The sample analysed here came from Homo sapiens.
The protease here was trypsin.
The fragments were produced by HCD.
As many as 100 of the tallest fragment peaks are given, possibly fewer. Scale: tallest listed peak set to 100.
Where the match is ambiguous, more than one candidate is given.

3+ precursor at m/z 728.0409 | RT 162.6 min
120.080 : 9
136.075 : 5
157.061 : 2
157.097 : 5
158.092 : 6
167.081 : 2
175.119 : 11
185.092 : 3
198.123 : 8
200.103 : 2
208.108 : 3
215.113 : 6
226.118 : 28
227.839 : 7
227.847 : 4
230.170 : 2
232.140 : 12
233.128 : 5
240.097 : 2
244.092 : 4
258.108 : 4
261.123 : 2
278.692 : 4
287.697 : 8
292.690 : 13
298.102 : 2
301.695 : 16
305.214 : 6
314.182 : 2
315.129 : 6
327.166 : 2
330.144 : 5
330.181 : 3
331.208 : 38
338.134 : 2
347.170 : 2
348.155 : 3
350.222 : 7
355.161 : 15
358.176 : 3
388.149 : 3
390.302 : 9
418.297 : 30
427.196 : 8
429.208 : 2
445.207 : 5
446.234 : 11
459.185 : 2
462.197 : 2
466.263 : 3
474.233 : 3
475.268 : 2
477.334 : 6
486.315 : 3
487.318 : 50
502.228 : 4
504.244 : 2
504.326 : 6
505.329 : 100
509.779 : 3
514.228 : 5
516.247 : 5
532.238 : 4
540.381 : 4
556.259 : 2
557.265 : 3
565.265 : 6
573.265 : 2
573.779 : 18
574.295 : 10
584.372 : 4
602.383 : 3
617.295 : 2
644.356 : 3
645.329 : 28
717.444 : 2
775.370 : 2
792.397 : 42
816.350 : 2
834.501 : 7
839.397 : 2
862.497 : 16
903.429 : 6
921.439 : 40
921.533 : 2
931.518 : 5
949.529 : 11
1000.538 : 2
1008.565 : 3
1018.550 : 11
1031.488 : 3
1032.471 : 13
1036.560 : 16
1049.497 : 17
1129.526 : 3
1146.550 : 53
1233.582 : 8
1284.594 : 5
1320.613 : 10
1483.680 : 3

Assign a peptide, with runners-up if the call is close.
(+304.21)-LSPPYSSPQEFAQDVGR
Assignment confidence: 99%

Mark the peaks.
175.119 y1
232.140 y2
331.208 y3
446.234 y4
574.295 y5
645.329 y6
792.397 y7
921.439 y8
1049.497 y9
1146.550 y10
573.779 y10^2
1233.582 y11
617.295 y11^2
1320.613 y12
1483.680 y13
839.397 y15^2
418.297 b1
505.329 b2
602.383 b3
862.497 b5
949.529 b6
1036.560 b7
158.092 y1-NH3
215.113 y2-NH3
314.182 y3-NH3
429.208 y4-NH3
557.265 y5-NH3
775.370 y7-NH3
903.429 y8-H2O
1031.488 y9-H2O
1032.471 y9-NH3
516.247 y9-H2O^2
1129.526 y10-NH3
565.265 y10-NH3^2
487.318 b2-H2O
584.372 b3-H2O
931.518 b6-H2O
1018.550 b7-H2O
390.302 a1
477.334 a2
834.501 a5
921.533 a6
1008.565 a7
157.097 int. VG
167.081 int. SP-H2O
185.092 int. SP
198.123 int. PQ-CO
200.103 int. AQ
226.118 int. PQ
233.128 int. PY-CO
240.097 int. QE-H2O
244.092 int. QD
258.108 int. QE
261.123 int. PY
315.129 int. AQD
330.144 int. PYS-H2O
338.134 int. YSS
347.170 int. FAQ
348.155 int. PYS
355.161 int. PQE
358.176 int. PPY
445.207 int. SPPY
462.197 int. FAQD
502.228 int. PQEF
532.238 int. PPYSS
573.265 int. PQEFA
120.080 Imm-F
136.075 Imm-Y
305.214 cleaved tag

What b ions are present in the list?
b1, b2, b3, b5, b6 and b7.

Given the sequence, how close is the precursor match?
The calculated m/z comes out at 728.0415, for an error of -0.8 ppm.

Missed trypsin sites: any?
None were missed.

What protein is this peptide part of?
Transcription intermediary factor 1-beta (TRIM28, Q13263), residues 751 to 767.